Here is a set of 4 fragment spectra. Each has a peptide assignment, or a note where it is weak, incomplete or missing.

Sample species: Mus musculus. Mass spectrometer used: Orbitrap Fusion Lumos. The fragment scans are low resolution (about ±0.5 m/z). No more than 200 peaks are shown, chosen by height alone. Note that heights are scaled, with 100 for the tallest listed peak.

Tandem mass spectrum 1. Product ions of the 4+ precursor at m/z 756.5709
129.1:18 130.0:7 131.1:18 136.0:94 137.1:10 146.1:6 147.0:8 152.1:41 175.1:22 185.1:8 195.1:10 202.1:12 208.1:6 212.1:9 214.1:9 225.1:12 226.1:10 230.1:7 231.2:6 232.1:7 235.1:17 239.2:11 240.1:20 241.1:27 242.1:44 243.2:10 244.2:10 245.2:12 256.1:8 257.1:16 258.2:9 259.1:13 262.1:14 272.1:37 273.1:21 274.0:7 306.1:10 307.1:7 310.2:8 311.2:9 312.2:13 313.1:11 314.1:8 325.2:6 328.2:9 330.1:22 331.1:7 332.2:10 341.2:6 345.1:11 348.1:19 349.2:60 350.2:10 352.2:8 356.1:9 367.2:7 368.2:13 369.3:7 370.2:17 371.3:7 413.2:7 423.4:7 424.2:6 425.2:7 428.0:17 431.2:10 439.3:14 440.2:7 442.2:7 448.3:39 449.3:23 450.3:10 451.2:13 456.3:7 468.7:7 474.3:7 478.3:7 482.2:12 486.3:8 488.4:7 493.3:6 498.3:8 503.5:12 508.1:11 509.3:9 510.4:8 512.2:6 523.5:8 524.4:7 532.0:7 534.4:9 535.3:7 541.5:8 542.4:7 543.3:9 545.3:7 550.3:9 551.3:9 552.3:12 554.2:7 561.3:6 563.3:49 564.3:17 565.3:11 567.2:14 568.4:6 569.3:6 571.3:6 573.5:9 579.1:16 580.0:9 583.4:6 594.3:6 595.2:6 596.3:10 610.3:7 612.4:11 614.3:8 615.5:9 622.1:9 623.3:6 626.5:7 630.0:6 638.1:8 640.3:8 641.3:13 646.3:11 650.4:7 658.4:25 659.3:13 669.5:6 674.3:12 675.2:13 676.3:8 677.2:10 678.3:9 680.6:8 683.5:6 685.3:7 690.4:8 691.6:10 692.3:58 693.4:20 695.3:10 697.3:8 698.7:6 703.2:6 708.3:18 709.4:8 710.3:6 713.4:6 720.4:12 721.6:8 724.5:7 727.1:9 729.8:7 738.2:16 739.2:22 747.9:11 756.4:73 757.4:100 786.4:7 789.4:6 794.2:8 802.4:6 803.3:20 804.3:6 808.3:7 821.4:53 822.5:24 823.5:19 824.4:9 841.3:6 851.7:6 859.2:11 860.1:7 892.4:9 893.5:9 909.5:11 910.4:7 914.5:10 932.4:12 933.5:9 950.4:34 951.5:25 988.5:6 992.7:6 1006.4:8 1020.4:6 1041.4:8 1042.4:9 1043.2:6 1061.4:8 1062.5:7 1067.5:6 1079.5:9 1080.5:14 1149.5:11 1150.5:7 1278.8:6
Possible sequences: unknown

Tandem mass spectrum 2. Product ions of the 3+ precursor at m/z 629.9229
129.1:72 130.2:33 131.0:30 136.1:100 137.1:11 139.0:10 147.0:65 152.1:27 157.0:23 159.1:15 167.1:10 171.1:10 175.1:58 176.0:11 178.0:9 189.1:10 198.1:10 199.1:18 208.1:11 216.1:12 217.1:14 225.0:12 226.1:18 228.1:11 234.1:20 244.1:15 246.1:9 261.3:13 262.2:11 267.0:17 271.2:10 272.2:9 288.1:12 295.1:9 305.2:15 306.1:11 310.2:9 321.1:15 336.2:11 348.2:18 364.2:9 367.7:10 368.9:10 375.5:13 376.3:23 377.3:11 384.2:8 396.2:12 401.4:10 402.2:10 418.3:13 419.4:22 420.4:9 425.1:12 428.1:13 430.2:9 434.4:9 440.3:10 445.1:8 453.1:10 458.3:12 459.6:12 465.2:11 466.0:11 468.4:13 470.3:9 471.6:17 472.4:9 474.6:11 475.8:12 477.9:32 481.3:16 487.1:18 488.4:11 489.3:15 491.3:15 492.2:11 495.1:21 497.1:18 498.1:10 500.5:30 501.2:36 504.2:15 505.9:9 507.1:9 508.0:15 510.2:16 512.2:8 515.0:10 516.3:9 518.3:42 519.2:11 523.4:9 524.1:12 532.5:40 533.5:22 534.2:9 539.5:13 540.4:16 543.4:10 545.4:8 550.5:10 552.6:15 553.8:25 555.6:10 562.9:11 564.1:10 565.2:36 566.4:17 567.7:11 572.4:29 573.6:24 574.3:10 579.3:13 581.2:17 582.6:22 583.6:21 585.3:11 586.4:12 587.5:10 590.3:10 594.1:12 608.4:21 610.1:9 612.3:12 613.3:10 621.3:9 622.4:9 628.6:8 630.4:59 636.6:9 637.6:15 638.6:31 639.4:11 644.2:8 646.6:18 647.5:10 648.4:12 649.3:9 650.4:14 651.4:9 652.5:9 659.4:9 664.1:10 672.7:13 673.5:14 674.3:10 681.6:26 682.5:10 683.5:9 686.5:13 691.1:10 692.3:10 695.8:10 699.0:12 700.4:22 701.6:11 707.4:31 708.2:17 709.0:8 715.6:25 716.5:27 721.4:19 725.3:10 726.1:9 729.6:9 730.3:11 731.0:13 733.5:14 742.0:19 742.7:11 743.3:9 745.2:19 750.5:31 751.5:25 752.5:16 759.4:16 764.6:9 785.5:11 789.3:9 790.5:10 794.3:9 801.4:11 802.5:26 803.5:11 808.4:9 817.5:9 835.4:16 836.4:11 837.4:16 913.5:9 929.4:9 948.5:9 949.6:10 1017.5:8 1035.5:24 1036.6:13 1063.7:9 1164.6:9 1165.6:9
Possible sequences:
- SSS[+79.9663]SS[+79.9663]QESLNRPFSSK, probability 0.30
- SSSS[+79.9663]S[+79.9663]QESLNRPFSSK, probability 0.30
- SS[+79.9663]SSS[+79.9663]QESLNRPFSSK, probability 0.15
- S[+79.9663]SSSS[+79.9663]QESLNRPFSSK, probability 0.05
The fragments leave the site open.
Ions assigned, assuming the first: y1-H2O 129.1 | y1 147.0 | b2 175.1 | y2 234.1 | y3 321.1 | y9 2+ 518.3 | y5 565.2 | y5 isotope 566.4 | y6 721.4 | y7 835.4 | y7 isotope 836.4 | y8 948.5 | y9 1035.5 | y9 isotope 1036.6 | y10 1164.6

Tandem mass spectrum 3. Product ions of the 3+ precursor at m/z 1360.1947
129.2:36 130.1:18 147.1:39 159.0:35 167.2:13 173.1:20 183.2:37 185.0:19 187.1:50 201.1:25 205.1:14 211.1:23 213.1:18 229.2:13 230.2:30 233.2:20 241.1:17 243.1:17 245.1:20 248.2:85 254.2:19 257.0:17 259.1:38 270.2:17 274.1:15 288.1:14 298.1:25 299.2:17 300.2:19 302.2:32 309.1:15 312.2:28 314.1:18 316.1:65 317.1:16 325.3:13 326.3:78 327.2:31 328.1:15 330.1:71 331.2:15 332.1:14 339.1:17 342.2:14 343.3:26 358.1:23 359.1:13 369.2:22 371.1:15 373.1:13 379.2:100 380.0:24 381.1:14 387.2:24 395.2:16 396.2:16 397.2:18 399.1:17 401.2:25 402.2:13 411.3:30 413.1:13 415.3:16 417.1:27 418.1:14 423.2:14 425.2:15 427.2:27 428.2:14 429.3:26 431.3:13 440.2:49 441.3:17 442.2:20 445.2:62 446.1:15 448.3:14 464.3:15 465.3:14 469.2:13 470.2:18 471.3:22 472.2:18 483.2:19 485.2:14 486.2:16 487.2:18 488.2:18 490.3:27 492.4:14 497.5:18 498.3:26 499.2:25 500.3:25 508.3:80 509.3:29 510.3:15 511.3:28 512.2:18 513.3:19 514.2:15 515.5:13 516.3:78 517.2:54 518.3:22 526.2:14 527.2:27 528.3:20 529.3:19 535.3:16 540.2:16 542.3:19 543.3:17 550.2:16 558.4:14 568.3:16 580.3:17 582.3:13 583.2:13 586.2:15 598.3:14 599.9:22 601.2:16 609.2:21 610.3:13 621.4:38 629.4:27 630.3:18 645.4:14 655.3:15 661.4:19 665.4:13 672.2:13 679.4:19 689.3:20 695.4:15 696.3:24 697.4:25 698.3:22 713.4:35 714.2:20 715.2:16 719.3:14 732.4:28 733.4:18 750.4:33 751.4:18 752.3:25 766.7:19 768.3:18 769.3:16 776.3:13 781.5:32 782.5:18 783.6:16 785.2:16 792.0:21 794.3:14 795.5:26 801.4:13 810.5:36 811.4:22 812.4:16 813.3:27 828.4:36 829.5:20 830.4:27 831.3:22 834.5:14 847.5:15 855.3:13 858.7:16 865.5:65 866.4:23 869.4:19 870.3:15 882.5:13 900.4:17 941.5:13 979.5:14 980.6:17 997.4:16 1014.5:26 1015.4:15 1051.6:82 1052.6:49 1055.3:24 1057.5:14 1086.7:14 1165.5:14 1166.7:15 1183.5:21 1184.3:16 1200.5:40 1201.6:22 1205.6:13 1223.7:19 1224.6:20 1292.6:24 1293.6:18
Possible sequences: none found

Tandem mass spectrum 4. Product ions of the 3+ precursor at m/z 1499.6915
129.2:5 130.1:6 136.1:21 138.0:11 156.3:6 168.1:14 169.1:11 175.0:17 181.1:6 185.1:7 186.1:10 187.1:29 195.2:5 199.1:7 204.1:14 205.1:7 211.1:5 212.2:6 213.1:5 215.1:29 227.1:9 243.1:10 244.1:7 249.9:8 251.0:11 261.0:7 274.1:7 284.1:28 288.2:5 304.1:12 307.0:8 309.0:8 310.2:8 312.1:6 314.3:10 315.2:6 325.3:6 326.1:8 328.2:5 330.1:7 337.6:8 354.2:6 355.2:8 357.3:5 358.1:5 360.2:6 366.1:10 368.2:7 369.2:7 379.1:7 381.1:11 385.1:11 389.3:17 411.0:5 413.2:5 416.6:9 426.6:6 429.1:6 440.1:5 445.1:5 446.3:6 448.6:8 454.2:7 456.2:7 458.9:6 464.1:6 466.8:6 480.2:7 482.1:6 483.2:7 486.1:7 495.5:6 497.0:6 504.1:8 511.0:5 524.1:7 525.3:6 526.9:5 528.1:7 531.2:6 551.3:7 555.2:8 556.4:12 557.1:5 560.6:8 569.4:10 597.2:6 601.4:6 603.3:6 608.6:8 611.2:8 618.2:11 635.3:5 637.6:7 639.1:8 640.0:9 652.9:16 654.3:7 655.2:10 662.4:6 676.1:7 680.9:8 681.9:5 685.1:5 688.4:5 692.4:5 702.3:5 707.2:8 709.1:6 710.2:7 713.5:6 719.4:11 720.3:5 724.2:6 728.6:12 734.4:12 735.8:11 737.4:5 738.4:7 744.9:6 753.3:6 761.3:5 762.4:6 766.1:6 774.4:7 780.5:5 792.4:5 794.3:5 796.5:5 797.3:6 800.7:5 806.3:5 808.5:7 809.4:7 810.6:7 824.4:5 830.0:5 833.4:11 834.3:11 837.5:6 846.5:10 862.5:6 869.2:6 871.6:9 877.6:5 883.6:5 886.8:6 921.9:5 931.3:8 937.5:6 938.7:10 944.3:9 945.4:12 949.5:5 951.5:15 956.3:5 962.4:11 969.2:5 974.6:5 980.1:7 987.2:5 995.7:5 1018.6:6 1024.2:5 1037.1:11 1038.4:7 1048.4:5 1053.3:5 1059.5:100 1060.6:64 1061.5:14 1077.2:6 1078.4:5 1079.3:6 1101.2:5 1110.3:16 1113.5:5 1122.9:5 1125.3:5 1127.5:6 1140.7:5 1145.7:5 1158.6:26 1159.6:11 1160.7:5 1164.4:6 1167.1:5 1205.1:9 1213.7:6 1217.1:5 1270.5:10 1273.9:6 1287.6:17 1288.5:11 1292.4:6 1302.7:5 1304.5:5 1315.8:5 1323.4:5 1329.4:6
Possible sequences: not identified